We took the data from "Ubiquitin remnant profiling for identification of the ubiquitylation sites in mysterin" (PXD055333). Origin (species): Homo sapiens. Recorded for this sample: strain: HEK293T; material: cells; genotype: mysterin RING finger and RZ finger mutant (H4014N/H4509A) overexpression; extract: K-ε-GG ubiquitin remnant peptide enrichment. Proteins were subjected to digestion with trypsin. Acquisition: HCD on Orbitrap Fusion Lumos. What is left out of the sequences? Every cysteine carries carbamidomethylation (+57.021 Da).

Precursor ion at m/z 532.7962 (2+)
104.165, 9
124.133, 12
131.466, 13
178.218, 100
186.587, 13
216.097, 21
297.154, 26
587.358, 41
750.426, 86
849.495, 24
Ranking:
- NTVYAVK[GG]R 90%
PTMs: a diglycine remnant of ubiquitin on K7 | Calculated mass: 1063.5774 Da | Precursor mass error: +0.4 ppm | Explained intensity: 58% | Bond coverage: 3 of 7 | Species: Homo sapiens | Residues whose order the peaks leave open: N1-T2, A5-R8
Peak labels:
216.097 b2
297.154 b3-H2O
587.358 y4
750.426 y5
849.495 y6